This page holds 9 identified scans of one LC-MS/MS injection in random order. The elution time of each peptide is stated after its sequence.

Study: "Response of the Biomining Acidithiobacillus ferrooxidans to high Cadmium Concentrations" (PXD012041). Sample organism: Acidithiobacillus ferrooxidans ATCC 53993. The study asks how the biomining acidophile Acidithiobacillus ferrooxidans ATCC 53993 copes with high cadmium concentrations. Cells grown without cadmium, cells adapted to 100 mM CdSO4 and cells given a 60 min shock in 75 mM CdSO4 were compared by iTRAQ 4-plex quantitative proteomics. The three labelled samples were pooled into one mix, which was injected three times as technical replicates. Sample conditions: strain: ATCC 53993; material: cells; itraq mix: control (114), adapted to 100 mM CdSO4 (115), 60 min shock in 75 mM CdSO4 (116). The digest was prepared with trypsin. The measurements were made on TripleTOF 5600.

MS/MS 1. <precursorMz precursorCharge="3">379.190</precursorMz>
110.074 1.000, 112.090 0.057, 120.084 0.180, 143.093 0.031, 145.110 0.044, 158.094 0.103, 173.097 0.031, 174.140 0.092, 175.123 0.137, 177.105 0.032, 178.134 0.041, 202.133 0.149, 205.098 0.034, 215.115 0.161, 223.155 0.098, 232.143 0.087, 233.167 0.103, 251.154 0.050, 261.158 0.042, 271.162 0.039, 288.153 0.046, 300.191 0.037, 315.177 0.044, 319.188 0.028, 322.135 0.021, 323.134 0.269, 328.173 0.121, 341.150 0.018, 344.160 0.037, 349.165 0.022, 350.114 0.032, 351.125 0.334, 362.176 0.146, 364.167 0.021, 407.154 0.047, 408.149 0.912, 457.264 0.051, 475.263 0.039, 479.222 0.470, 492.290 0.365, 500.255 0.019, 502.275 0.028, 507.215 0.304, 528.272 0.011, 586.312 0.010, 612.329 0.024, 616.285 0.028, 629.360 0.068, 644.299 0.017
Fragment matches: 232.14: y_2 +GR, 492.29: y_4 +LF, 629.36: y_5 +H, 315.18: y_5++, 202.13: b_1 +[iTRAQ4plex]-G, 351.13: b_2 +C[Methylthio], 408.15: b_3 +G, 507.22: b_4 +V, 158.09: y_1-NH3, 215.12: y_2-NH3, 362.18: y_3-NH3, 475.26: y_4-NH3, 612.33: y_5-NH3, 323.13: a_2, 479.22: a_4, 205.10: internal-FG, 261.16: internal-LF, 110.07: imm. H, 145.11: cleaved tag
Candidate sequences:
* [iTRAQ4plex]-GC[Methylthio]GVHLFGR	very high
RT: 80.0 min

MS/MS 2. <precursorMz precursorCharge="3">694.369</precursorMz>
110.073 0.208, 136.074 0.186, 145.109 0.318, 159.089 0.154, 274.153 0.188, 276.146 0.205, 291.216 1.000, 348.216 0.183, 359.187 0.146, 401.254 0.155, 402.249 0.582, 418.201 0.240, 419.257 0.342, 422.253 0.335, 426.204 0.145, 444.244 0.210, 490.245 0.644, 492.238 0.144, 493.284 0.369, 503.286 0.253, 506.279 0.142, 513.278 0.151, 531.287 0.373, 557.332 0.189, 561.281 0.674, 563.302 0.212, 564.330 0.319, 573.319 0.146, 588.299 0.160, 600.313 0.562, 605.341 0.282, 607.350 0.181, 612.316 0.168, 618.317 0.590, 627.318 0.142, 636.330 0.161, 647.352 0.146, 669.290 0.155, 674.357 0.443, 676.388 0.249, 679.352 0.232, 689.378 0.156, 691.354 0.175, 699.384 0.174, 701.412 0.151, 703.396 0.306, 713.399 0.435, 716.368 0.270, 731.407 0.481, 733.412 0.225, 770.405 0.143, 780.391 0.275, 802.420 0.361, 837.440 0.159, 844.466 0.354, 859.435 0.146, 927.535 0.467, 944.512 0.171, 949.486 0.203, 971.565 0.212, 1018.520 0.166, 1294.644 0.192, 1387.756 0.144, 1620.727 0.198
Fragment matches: 291.22: y_1 +K[iTRAQ4plex], 422.25: y_2 +M, 493.28: y_3 +A, 564.33: y_4 +A, 679.35: y_5 +D, 780.39: y_6 +T, 274.15: b_1 +[iTRAQ4plex]-E, 418.20: b_3 +SG, 531.29: b_4 +L, 618.32: b_5 +S, 731.41: b_6 +L, 513.28: b_4-H2O, 600.31: b_5-H2O, 713.40: b_6-H2O, 927.54: b_8-H2O, 145.11: cleaved tag
Candidate sequences:
* [iTRAQ4plex]-ESGLSLITADGLTDAAMK[iTRAQ4plex]	very high
RT: 124.9 min

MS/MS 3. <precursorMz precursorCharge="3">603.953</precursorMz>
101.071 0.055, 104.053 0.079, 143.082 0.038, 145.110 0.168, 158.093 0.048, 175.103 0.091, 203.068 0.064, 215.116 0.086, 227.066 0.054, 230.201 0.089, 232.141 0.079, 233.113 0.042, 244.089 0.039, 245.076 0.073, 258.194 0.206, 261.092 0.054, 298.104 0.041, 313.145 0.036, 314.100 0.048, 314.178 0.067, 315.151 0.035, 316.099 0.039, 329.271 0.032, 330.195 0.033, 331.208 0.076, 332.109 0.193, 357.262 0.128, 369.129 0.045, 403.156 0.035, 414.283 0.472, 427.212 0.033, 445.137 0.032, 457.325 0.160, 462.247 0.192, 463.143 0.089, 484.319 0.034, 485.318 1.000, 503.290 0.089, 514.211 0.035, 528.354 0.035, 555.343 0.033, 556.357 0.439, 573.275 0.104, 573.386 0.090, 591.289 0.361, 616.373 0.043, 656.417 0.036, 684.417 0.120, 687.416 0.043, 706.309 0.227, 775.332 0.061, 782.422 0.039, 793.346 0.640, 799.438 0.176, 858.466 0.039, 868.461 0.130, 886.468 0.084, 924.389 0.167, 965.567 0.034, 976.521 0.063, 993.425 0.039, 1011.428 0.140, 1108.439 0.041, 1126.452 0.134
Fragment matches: 232.14: y_2 +GR, 331.21: y_3 +V, 462.25: y_4 +M, 591.29: y_5 +E, 706.31: y_6 +D, 793.35: y_7 +S, 924.39: y_8 +M, 1011.43: y_9 +S, 1126.45: y_10 +D, 258.19: b_1 +[iTRAQ4plex]-L, 357.26: b_2 +V, 414.28: b_3 +G, 485.32: b_4 +A, 556.36: b_5 +A, 684.42: b_6 +Q, 799.44: b_7 +D, 886.47: b_8 +S, 158.09: y_1-NH3, 215.12: y_2-NH3, 314.18: y_3-NH3, 573.28: y_5-H2O, 775.33: y_7-H2O, 993.43: y_9-H2O, 1108.44: y_10-H2O, 782.42: b_7-NH3, 868.46: b_8-H2O, 230.20: a_1, 329.27: a_2, 457.33: a_4, 656.42: a_6, 143.08: internal-AA, 203.07: internal-DS, 227.07: internal-DE-H2O, 245.08: internal-DE, 261.09: internal-EM, 314.10: internal-SDE-H2O, 332.11: internal-SDE, 101.07: imm. Q, 104.05: imm. M, 145.11: cleaved tag
Candidate sequences:
* [iTRAQ4plex]-LVGAAQDSMSDEMVGR	very high
RT: 81.1 min

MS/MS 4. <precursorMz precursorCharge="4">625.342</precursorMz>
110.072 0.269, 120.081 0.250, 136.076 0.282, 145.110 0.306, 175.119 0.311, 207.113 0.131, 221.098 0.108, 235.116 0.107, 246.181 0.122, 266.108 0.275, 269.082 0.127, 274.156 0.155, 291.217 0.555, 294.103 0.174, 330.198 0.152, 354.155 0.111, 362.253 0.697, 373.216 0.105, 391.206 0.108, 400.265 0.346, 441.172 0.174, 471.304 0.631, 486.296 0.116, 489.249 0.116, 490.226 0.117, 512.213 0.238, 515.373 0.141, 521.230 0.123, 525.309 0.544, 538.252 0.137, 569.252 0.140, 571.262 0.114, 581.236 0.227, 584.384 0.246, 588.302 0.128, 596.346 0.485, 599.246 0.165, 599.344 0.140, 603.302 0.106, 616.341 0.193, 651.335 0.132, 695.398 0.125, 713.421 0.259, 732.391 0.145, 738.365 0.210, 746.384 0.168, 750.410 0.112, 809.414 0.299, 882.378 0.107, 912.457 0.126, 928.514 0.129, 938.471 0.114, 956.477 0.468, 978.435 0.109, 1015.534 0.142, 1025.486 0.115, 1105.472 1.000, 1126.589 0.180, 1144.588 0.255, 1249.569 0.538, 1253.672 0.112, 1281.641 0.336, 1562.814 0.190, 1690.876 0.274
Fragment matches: 291.22: y_1 +K[iTRAQ4plex], 362.25: y_2 +A, 525.31: y_3 +Y, 596.35: y_4 +A, 400.27: b_3 +[iTRAQ4plex]-LAA, 471.30: b_4 +A, 584.38: b_5 +L, 713.42: b_6 +E, 928.51: b_8 +SQ, 1015.53: b_9 +S, 1144.59: b_10 +E, 1281.64: b_11 +H, 746.38: b_13++ +PI, 1562.81: b_14 +A, 1690.88: b_16 +AG, 1126.59: b_10-H2O, 110.07: imm. H, 136.08: imm. Y, 145.11: cleaved tag
Candidate sequences:
* [iTRAQ4plex]-LAAALESQSEHPIAAGIVAYAK[iTRAQ4plex]	very high
RT: 120.4 min

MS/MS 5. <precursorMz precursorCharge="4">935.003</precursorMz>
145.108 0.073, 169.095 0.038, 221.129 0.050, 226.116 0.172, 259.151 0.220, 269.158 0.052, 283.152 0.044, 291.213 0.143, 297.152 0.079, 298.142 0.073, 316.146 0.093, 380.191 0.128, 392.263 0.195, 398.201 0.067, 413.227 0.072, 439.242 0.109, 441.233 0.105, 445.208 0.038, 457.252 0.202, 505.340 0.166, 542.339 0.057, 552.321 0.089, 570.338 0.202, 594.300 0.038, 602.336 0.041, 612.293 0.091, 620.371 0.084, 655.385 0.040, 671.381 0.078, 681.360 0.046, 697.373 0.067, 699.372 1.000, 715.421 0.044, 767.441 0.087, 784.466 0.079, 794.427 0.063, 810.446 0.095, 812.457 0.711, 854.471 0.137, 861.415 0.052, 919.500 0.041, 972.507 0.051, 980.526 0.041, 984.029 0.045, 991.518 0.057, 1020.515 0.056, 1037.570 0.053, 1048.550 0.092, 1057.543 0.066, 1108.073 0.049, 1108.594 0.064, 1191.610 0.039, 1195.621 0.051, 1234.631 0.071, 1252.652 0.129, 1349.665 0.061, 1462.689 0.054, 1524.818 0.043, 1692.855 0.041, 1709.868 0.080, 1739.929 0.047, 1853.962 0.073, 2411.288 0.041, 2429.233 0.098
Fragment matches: 291.21: y_1 +K[iTRAQ4plex], 392.26: y_2 +T, 505.34: y_3 +I, 620.37: y_4 +D, 767.44: y_5 +F, 854.47: y_6 +S, 991.52: y_7 +H, 1048.55: y_8 +G, 1195.62: y_9 +F, 1252.65: y_10 +G, 1524.82: y_11 +K[iTRAQ4plex], 1739.93: y_13 +TN, 1853.96: y_14 +N, 984.03: y_15++ +I, 1108.07: y_17++ +TF, 2429.23: y_19 +DV, 259.15: b_1 +[iTRAQ4plex]-N, 457.25: b_3 +PT, 570.34: b_4 +L, 699.37: b_5 +E, 812.46: b_6 +I, 1037.57: b_9 +PAG, 1108.59: b_10 +A, 1234.63: y_10-H2O, 2411.29: y_19-H2O, 439.24: b_3-H2O, 552.32: b_4-H2O, 681.36: b_5-H2O, 542.34: a_4, 671.38: a_5, 784.47: a_6, 169.10: internal-PA, 226.12: internal-PAG, 297.15: internal-PAGA, 398.20: internal-PAGAT, 441.23: internal-PTLE, 602.34: internal-NTNK[iTRAQ4plex], 145.11: cleaved tag
Candidate sequences:
* [iTRAQ4plex]-NPTLEIPAGATVDVTFINTNK[iTRAQ4plex]GFGHSFDITK[iTRAQ4plex]	very high
RT: 145.0 min

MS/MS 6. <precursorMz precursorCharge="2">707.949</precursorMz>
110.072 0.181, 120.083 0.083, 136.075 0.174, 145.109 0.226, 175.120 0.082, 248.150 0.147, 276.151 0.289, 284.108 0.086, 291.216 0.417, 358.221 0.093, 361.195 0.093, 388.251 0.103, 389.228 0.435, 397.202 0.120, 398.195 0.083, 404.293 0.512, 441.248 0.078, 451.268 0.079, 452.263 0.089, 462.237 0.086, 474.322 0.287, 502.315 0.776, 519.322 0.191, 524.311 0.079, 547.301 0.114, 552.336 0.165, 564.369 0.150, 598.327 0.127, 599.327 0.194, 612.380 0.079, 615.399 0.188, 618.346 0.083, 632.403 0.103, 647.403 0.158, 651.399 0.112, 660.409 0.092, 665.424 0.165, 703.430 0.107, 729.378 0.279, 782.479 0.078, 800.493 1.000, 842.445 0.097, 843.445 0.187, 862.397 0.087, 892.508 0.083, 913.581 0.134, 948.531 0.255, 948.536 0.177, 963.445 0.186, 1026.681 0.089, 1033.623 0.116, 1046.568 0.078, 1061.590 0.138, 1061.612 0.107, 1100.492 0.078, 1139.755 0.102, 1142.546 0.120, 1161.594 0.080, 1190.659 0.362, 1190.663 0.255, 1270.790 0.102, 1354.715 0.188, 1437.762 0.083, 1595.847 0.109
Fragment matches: 291.22: y_1 +K[iTRAQ4plex], 404.29: y_2 +L, 519.32: y_3 +D, 632.40: y_4 +I, 703.43: y_5 +A, 800.49: y_6 +P, 913.58: y_7 +I, 1026.68: y_8 +L, 1139.76: y_9 +L, 276.15: b_1 +[iTRAQ4plex]-M, 389.23: b_2 +L, 502.32: b_3 +L, 615.40: b_4 +I, 782.48: y_6-H2O, 248.15: a_1, 474.32: a_3, 145.11: cleaved tag
Candidate sequences:
* [iTRAQ4plex]-MLLIPAIDLK[iTRAQ4plex]	very high
RT: 145.1 min

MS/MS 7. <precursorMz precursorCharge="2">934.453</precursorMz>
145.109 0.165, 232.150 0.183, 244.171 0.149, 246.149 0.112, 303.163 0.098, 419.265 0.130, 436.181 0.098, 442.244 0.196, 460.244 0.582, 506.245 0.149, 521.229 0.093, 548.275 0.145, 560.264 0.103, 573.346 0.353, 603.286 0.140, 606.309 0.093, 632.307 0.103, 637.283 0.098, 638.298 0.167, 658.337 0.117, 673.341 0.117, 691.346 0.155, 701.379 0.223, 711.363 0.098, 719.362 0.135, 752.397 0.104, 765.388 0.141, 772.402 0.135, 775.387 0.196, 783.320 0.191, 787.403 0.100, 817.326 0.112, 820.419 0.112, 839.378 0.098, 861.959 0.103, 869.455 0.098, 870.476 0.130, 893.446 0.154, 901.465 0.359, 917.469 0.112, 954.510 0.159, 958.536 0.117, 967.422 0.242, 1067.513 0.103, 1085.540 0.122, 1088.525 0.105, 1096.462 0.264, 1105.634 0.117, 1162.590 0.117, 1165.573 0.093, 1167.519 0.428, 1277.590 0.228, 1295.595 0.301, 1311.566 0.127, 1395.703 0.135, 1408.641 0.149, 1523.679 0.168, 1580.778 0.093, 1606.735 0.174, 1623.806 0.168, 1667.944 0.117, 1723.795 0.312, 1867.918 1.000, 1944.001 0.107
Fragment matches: 521.23: y_5, 783.32: y_7 +C[Methylthio]L, 967.42: y_9 +AL, 1096.46: y_10 +E, 1167.52: y_11 +A, 1295.60: y_12 +Q, 1408.64: y_13 +L, 1523.68: y_14 +D, 460.24: b_3 +[iTRAQ4plex]-VTD, 573.35: b_4 +L, 901.47: b_7 +QAE, 1606.74: y_15-H2O, 442.24: b_3-H2O, 954.51: b_8-H2O, 145.11: cleaved tag
Candidate sequences:
* [iTRAQ4plex]-VTDLQAEALC[Methylthio]LSSDGR	very high
RT: 117.7 min

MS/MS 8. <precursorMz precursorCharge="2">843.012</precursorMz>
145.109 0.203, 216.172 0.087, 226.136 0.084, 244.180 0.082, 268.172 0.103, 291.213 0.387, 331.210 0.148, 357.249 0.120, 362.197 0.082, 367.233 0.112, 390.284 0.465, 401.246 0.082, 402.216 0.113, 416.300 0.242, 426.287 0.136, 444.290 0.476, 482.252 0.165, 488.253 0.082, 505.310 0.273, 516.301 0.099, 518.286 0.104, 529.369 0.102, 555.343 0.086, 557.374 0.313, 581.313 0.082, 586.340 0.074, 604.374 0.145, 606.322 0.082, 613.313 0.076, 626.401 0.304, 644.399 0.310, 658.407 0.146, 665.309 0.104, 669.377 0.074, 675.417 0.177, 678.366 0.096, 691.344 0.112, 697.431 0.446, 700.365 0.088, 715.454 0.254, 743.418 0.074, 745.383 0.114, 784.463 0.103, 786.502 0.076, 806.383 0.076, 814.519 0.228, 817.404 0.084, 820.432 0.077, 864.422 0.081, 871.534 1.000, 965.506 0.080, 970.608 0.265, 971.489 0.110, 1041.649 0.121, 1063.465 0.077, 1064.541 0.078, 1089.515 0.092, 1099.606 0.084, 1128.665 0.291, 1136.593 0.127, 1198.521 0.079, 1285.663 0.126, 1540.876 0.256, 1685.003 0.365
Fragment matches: 291.21: y_1 +K[iTRAQ4plex], 390.28: y_2 +V, 505.31: y_3 +D, 604.37: y_4 +V, 675.42: y_5 +A, 871.53: y_7 +PV, 970.61: y_8 +V, 1041.65: y_9 +A, 1128.67: y_10 +S, 244.18: b_1 +[iTRAQ4plex]-V, 331.21: b_2 +S, 444.29: b_3 +L, 557.37: b_4 +L, 644.40: b_5 +S, 715.45: b_6 +A, 814.52: b_7 +V, 426.29: b_3-H2O, 626.40: b_5-H2O, 697.43: b_6-H2O, 416.30: a_3, 367.23: internal-AVPV, 145.11: cleaved tag
Candidate sequences:
* [iTRAQ4plex]-VSLLSAVPVAVDVK[iTRAQ4plex]	very high
RT: 135.4 min

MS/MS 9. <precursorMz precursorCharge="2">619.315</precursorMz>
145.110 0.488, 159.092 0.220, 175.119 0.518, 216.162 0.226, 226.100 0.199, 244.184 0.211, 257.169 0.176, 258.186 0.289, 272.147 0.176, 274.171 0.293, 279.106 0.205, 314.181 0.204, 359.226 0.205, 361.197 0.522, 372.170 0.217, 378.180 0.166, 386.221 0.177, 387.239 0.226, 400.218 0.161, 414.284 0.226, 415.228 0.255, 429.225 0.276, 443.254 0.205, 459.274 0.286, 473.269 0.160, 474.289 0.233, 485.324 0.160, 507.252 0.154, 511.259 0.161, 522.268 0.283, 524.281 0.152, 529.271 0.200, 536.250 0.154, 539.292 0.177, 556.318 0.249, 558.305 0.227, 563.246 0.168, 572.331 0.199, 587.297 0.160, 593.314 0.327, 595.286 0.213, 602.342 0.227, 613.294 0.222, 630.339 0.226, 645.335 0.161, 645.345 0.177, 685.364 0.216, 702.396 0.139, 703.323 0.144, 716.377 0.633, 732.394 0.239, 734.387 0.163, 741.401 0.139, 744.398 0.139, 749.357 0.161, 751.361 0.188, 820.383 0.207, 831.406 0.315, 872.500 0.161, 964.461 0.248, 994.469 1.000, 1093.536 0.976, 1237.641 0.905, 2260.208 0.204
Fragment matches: 175.12: y_1 +R, 459.27: y_4 +NAV, 645.35: y_5 +W, 716.38: y_6 +A, 831.41: y_7 +D, 994.47: y_8 +Y, 522.27: b_3 +[iTRAQ4plex]-VYD, 593.31: b_4 +A, 964.46: b_7 +WNA, 1237.64: precursor, 159.09: imm. W, 145.11: cleaved tag
Candidate sequences:
* [iTRAQ4plex]-VYDAWNAVR	very high
RT: 76.8 min